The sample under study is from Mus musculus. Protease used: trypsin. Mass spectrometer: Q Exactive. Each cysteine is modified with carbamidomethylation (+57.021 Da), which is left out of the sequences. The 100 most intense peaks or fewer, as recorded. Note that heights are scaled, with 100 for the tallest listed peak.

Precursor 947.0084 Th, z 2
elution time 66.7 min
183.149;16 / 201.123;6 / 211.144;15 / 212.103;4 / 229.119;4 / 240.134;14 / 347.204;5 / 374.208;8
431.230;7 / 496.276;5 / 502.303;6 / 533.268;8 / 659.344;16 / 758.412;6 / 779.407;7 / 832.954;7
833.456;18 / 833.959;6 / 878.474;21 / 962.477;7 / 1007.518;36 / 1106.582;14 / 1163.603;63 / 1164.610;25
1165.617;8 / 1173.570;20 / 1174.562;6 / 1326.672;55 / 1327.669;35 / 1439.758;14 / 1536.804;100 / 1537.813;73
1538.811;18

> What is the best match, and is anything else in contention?
VEKPLYGVEVFVGETAR [high]

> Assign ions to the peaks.
347.204: y(3)
533.268: y(5)
779.407: y(7)
878.474: y(8)
1007.518: y(9)
1106.582: y(10)
1163.603: y(11)
1326.672: y(12)
1439.758: y(13)
1536.804: y(14)
832.954: y(15)^2+
229.119: b(2)
431.230: y(8)-NH3^2+
201.123: a(2)
183.149: PL-CO internal
211.144: PL internal
374.208: PLY internal
502.303: KPLY internal
659.344: PLYGVE internal
1164.610: y(11) isotope
1165.617: y(11) 2nd isotope
1327.669: y(12) isotope
1537.813: y(14) isotope
1538.811: y(14) 2nd isotope